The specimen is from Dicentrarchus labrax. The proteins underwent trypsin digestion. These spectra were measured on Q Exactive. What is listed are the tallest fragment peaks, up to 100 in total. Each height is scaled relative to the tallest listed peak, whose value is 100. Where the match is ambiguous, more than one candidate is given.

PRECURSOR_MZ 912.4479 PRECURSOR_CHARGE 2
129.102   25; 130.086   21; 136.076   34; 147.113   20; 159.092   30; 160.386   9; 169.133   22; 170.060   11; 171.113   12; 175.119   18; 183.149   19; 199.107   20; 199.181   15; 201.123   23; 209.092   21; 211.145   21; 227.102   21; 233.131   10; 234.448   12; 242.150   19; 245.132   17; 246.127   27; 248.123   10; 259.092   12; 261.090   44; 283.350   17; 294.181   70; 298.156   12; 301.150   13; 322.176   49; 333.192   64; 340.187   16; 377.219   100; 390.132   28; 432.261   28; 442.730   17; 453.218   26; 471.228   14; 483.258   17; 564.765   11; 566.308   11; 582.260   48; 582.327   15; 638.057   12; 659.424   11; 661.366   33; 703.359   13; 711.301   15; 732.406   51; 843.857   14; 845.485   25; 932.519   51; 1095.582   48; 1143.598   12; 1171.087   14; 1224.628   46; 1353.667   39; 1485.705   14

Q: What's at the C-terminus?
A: Lysine, K.

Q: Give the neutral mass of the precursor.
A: In daltons, 1822.881, from (m/z − 1.00728) × 2.

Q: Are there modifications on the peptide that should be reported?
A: No, none.

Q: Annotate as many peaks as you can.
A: {"y1": 147.113, "y2": 333.192, "y3": 432.261, "y5": 661.366, "y6": 732.406, "y7": 845.485, "y8": 932.519, "y9": 1095.582, "y10": 1224.628, "y11": 1353.667, "b2": 227.102, "b3": 340.187, "b4": 471.228, "y1-H2O": 129.102, "y1-NH3": 130.086, "b2-H2O": 209.092, "b3-H2O": 322.176, "b4-H2O": 453.218, "b5-H2O": 582.260, "b6-H2O": 711.301, "a2": 199.107, "int. PL-CO": 183.149, "int. SI": 201.123, "int. PL": 211.145, "int. LM": 245.132, "int. EE": 259.092, "int. ME": 261.090, "int. ATQ": 301.150, "int. MEE": 390.132, "imm. Y": 136.076, "imm. W": 159.092}

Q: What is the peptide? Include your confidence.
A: EPLMEEYSIATQVWK 99%

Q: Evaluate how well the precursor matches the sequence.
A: Theoretical m/z 912.4478; mass error +0.1 ppm.

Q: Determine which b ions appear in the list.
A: b2, b3 and b4.

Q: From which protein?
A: AMP deaminase (ampd2a, A0A8C4I0F2), residues 841 to 855.